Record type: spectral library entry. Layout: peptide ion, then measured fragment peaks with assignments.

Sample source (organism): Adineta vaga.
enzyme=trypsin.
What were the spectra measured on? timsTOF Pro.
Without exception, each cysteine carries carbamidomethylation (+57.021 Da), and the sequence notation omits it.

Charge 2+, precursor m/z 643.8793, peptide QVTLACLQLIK
228.136 6 b2+
246.125 5 internal CL-CO
274.121 5 internal CL
287.178 5
311.173 7 b3-H2O+
312.154 13 b3-NH3+
345.159 5 internal LAC
373.286 6 y3+
379.236 5
380.240 6
397.244 8
402.181 11 internal CLQ
407.227 9
424.255 7 b4-H2O+
425.243 13 b4-NH3+
473.214 8 internal ACLQ
479.790 7 y8++
495.295 9 b5-H2O+
496.286 9 b5-NH3+
497.283 6
500.253 4
501.340 17 y4+
509.267 8
513.307 4 b5+
515.266 9 internal CLQL
535.283 4
541.276 7
552.811 6
558.310 6
559.306 5
559.850 9
565.300 4
586.303 18
587.298 6
612.856 4
614.423 19 y5+
626.375 6
634.873 56 parent-H2O++
636.852 5
638.300 5
655.324 15 b6-H2O+
656.320 10 b6-NH3+
669.340 7
678.361 5
699.384 12
702.444 5
768.410 10 b7-H2O+
774.456 64 y6+
779.406 8
800.437 6
812.469 4
845.491 100 y7+
880.454 20
896.468 17 b8-H2O+
913.531 4
943.576 5
958.572 30 y8+
1009.530 4
1009.554 4 b9-H2O+
1017.513 5
1043.635 6
1044.657 4
1059.623 79 y9+
1158.695 6 y10+
ID confidence: 0.99

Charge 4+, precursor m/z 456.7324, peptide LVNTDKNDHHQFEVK
254.139 40
379.586 37
385.172 38
418.826 42
428.659 37
431.210 53
436.670 80
462.737 56 y7++
479.188 56
482.897 43
492.228 38
497.726 60
517.275 37
520.911 37
522.294 81 y4+
538.272 39
540.203 37
554.243 38
556.235 47
569.268 46
577.271 71 y9++
584.232 37
596.267 40
602.255 37
604.342 47
616.803 38
626.768 56
631.763 43
633.325 42 y5-NH3+
638.280 39
641.317 77 y10++
642.820 50 b11-H2O++
650.354 70 y5+
662.309 40
665.270 56
667.278 70
668.837 37
669.794 71
675.783 45
698.831 59 y11++
702.291 44
711.302 81
716.311 43
719.328 44
729.333 55
730.290 37
740.856 84 y12-NH3++
747.366 39
749.366 52 y12++
749.866 100
780.331 88
787.425 72 y6+
788.421 96
794.313 41
798.364 81
806.384 65 y13++
812.371 65
813.326 43
825.348 47
924.466 39 y7+
940.417 95
941.415 98
943.438 62
1466.622 46
ID confidence: 0.99

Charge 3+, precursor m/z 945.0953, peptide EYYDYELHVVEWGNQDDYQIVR
265.119 31 a2+
274.186 36 y2+
293.113 26 b2+
387.272 34 y3+
411.177 15
456.176 30 b3+
515.331 47 y4+
518.758 28 y8++
553.190 31 b4-H2O+
571.208 18 b4+
575.782 35 y9++
602.240 14
604.291 39 y10++
607.264 20
647.287 15 b10-H2O++
656.295 20 b10++
675.348 13
678.392 30 y5+
697.307 16
697.328 78 y11++
711.820 21 b11-H2O++
716.258 40 b5-H2O+
720.822 33 b11++
734.264 14 b5+
753.336 22 y12-NH3++
753.850 15
761.853 59 y12++
792.358 16
793.418 42 y6+
799.870 18
811.384 22 y13++
813.866 17 b12++
814.365 30 b12++ M+1
833.364 14 b13-H2O++
890.448 14 y7-H2O+
899.888 13
902.422 23
908.446 100 y7+
933.421 13
939.425 29 parent-NH3+++
939.457 14
939.756 59 parent-NH3+++ M+1
940.772 15
942.117 16
943.473 23
948.753 13
960.780 15
963.423 32 b15++
968.796 21
980.140 15
1025.377 14
1036.514 32 y8+
1051.010 38
1132.036 32 y18++
1150.555 20 y9+
1152.549 13
1190.059 51
1207.580 42 y10+
1262.578 26 y20-NH3++
1271.089 49 y20++
1281.046 19
1311.577 15 b10+
1332.652 13
1423.627 23
ID confidence: 0.99

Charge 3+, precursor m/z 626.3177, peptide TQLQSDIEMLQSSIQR
238.088 5
267.166 4
298.185 4
367.636 5
370.208 6 internal QLQ
416.262 11 y3+
417.210 4
424.744 4
444.197 6
444.212 9 internal LQSD
445.194 4 internal SDIE
471.259 18 b4+
475.285 5
479.270 4
484.225 4
500.701 4
503.296 19 y4+
545.264 5
573.252 5
582.291 5
585.332 6
590.326 96 y5+
596.245 4
621.945 4
639.240 4
640.328 7
650.811 4
655.314 4 b6-H2O+
656.291 7 b6-NH3+
658.334 4
673.316 20 b6+
686.336 6
700.373 23 y6-H2O+
701.364 37 y6-NH3+
703.361 8
718.384 100 y6+
729.865 4
751.363 5
758.402 6 a7+
769.379 7 b7-NH3+
770.395 5
786.400 12 b7+
787.413 4
788.406 6
801.344 4
808.368 4
814.448 7 y7-NH3+
814.472 6
817.374 5
831.473 50 y7+
853.446 5
860.461 6
866.776 4
898.431 5
902.415 4
915.409 5
915.442 28 b8+
946.485 5
962.502 5 y8+
962.521 6
1046.480 14 b9+
1048.489 4
1091.557 4 y9+
1116.582 4
ID confidence: 0.99

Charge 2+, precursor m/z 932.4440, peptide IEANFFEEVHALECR
243.135 15 b2+
314.171 14 b3+
315.130 7 internal EAN
318.123 5 y2-NH3+
333.157 9 internal ANF
335.151 18 y2+
390.201 5
428.215 23 b4+
434.206 5 y7-NH3++
435.203 4
444.189 4
462.198 11 internal EANF
464.194 31 y3+
490.195 4
530.262 13
546.233 4
547.287 25 a5+
558.257 11 b5-NH3+
571.769 6 y9++
575.283 44 b5+
577.277 53 y4+
591.254 4
592.245 10
609.269 12
645.301 16 y10++
648.315 72 y5+
667.272 7
677.330 9
694.358 8 a6+
705.326 13 b6-NH3+
718.834 23 y11++
721.283 5
722.350 16 b6+
738.309 10
767.355 6 y6-H2O+
775.860 30 y12++
781.350 4
785.373 100 y6+
811.376 59 y13++
811.878 66 y13++ M+1
834.371 8 b7-NH3+
851.393 11 b7+
867.381 16 y14-NH3++
875.899 22 y14++
881.383 17
884.438 43 y7+
914.928 11
923.434 17 parent-H2O++
923.928 35 parent-NH3++
925.922 5
963.411 7 b8-NH3+
966.419 6
980.435 16 b8+
1013.481 46 y8+
1079.510 9 b9+
1142.526 56 y9+
1145.518 4
1188.567 4 a10+
1216.559 12 b10+
1287.601 8 b11+
1289.596 35 y10+
1400.687 6 b12+
1436.655 9 y11+
1437.664 10 y11+ M+1
ID confidence: 0.99